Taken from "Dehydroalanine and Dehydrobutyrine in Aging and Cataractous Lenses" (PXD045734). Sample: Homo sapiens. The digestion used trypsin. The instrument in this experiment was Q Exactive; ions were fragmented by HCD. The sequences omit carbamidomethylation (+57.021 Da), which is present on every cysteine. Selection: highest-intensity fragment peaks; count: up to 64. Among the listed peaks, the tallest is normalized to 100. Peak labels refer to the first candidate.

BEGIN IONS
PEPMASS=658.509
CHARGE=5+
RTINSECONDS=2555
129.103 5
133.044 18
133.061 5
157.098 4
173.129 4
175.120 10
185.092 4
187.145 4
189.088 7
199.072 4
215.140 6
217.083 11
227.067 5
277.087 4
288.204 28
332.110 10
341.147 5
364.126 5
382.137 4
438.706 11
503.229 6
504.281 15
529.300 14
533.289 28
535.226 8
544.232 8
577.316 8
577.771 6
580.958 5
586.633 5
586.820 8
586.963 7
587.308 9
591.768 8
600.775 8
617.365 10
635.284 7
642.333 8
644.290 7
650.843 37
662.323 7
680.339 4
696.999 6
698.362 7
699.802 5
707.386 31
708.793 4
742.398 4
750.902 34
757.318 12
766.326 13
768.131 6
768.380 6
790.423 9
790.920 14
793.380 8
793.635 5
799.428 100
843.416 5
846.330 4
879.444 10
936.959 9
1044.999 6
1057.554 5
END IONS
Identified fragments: 799.43 is y13++; 650.84 is y10++; 750.90 is y12++; 707.39 is y11++; 288.20 is y2; 533.29 is y13+++; 133.04 is immonium C(cam); 504.28 is y4; 790.92 is y13-NH3++; 529.30 is y8++; 766.33 is b13++; 757.32 is b13-H2O++; 217.08 is a2; 617.37 is y5; 175.12 is y1; 332.11 is int(SED); 879.44 is y14++; 936.96 is y15++; 790.42 is y13-H2O++; 591.77 is b10-H2O++; 600.78 is b10++; 535.23 is b9-H2O++; 544.23 is b9++; 642.33 is y10-NH3++; 586.96 is y14+++ isotope; 662.32 is b6-H2O; 644.29 is b11++; 635.28 is b11-H2O++; 1045.00 is y17++; 697.00 is y17+++; 586.63 is y14+++; 699.80 is b12-H2O++; 227.07 is b2-H2O; 364.13 is b3-H2O; 680.34 is b6; 382.14 is b3; 185.09 is int(PS); 277.09 is int(M[+15.9949]E); 157.10 is int(PS-CO)
Match: EDHKGLMM[+15.9949]ELSEDCPSIQDRFHLSEIR
Reliability: medium
Also possible: EDHKGLM[+15.9949]MELSEDCPSIQDRFHLSEIR (very low)
Too few site-determining ions to place the modification firmly.
Protein match: Gamma-crystallin C (CRYGC, P07315)
Taxon: Homo sapiens
Measured neutral mass: 3287.509 Da